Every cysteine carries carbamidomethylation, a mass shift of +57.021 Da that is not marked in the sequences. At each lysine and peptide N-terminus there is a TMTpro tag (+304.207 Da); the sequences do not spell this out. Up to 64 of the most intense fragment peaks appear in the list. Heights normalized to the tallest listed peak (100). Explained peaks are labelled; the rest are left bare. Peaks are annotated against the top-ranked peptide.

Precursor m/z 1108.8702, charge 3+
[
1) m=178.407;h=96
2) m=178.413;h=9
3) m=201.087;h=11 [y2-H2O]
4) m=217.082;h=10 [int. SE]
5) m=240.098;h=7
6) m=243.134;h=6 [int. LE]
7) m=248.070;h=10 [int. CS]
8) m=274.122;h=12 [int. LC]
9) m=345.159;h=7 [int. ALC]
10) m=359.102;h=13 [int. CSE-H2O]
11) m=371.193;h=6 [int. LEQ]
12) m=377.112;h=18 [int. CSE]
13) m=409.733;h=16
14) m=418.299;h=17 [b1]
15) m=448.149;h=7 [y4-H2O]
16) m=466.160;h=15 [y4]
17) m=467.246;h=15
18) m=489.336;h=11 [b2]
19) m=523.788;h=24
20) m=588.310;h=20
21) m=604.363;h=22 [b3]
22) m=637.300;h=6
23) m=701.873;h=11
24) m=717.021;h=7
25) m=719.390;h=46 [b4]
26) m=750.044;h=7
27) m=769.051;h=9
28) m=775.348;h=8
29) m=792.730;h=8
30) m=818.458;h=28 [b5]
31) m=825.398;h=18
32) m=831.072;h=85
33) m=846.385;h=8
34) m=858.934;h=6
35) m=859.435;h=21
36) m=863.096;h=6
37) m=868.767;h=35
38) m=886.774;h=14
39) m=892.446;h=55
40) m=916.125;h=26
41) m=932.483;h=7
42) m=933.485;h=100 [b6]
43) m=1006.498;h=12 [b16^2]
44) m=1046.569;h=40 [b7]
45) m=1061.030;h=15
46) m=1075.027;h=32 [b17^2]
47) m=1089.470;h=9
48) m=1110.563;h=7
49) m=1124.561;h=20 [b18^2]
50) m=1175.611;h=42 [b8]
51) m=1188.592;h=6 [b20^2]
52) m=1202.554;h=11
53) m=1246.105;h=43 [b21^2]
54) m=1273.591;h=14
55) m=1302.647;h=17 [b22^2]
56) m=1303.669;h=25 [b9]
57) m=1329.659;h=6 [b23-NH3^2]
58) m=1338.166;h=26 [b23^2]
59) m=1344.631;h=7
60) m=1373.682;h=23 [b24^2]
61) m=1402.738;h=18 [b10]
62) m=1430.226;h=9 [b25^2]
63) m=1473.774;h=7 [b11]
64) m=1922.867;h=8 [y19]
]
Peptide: LADDVDLEQVANETHGHVGADLAALCSEA (0.99)
Elemental formula: C133[13C]7H223N37[15N]2O52S | Calculated mass: 3323.5901 Da | Error: -0.4 ppm | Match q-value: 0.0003 | Source protein: Transitional endoplasmic reticulum ATPase (VCP, P55072) | Position in protein: 390-418 | Neutral mass: 3323.589 Da | Termini: one end was not made by the enzyme

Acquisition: Derived from Homo sapiens. Sample details: strain: HCT116; material: cell lysate; extract: soluble fraction after 48-58 °C heat gradient; multiplexed treatments: water control, O-acetyl-ADP-ribose, ADP-ribose, nicotinamide, NAD, AMP (1 mM each). Cleaved with trypsin. Run on Orbitrap Fusion Lumos, fragmented with HCD.